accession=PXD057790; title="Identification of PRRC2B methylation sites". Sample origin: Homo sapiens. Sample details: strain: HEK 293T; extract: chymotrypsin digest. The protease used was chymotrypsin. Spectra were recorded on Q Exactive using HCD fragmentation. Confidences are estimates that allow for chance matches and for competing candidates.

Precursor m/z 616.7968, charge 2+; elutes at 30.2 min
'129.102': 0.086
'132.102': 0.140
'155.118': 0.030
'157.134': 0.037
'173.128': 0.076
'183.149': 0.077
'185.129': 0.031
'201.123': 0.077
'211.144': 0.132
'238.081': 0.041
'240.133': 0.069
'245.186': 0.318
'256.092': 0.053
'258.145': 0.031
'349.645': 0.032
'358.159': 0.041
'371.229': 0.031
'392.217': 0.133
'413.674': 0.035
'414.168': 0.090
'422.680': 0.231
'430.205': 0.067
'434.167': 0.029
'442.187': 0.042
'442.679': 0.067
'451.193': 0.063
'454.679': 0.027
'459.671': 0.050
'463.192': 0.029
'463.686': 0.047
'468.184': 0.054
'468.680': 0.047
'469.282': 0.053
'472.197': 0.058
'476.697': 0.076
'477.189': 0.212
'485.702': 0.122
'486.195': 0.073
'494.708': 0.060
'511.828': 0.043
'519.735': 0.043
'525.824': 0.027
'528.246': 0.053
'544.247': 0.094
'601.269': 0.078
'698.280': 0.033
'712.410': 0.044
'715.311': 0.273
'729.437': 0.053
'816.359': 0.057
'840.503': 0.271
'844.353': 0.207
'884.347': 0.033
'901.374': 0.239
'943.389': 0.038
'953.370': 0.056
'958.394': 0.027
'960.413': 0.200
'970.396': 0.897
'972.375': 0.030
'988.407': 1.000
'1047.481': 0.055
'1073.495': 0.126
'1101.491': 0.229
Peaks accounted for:
| m/z | ion |
|---|---|
| 132.102 | y1 |
| 173.128 | int. SL-CO |
| 201.123 | int. SL |
| 240.133 | int. GSL-H2O |
| 245.186 | y2 |
| 258.145 | int. GSL |
| 349.645 | b7-NH3^2 |
| 358.159 | b7^2 |
| 371.229 | y4-H2O |
| 413.674 | b8-H2O^2 |
| 414.168 | b8-NH3^2 |
| 422.680 | b8^2 |
| 430.205 | b4 |
| 442.187 | b9-H2O^2 |
| 442.679 | b9-NH3^2 |
| 451.193 | b9^2 |
| 485.702 | b10-H2O^2 |
| 486.195 | b10-NH3^2 |
| 494.708 | b10^2 |
| 544.247 | b5 |
| 601.269 | b6 |
| 698.280 | b7-NH3 |
| 715.311 | b7 |
| 816.359 | a8 |
| 844.353 | b8 |
| 884.347 | b9-NH3 |
| 901.374 | b9 |
| 960.413 | a10 |
| 970.396 | b10-H2O |
| 988.407 | b10 |
| 1073.495 | a11 |
| 1101.491 | b11 |
Candidate: RGSENGNEGSLL (prob. 0.99)
Monoisotopic mass: 1231.5793 Da | Error: -0.2 ppm | Explained intensity: 72% | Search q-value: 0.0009 | Observed mass: 1231.579 Da | Termini: one end was not made by the enzyme